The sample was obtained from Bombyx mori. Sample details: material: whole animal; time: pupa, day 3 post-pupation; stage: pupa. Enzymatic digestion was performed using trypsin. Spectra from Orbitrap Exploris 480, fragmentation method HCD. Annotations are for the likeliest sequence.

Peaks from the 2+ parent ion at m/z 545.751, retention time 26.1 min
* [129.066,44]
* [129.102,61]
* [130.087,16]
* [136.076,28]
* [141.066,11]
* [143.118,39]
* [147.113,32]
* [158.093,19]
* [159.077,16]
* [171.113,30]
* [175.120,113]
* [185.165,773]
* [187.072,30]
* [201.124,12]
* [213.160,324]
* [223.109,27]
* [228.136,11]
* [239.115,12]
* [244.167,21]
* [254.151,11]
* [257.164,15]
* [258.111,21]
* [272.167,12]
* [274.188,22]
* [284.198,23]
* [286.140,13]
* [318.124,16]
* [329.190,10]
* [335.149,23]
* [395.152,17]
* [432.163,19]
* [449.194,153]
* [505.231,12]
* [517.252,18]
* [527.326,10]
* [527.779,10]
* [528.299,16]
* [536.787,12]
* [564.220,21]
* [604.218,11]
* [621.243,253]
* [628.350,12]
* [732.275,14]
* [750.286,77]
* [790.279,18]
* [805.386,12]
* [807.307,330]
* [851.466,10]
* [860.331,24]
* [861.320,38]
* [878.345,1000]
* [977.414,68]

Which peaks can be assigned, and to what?
175.120  y1
335.149  y2
449.194  y3
564.220  y4
621.243  y5
750.286  y6
807.307  y7
878.345  y8
977.414  y9
213.160  b2
284.198  b3
158.093  y1-NH3
318.124  y2-NH3
432.163  y3-NH3
604.218  y5-NH3
732.275  y6-H2O
790.279  y7-NH3
395.152  y7-H2O++
860.331  y8-H2O
861.320  y8-NH3
185.165  a2
129.066  int AG
143.118  int VA-CO
159.077  int GE-CO
171.113  int VA
187.072  int GE
228.136  int VAG
258.111  int AGE

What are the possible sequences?
LVAGEGDNC(cam)R (0.99)

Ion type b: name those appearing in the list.
b2 and b3.

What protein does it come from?
Chitin deacetylase 1 (CDA1, H9J9M0), residues 56 to 65 (not unique: other genes encoding it, 1).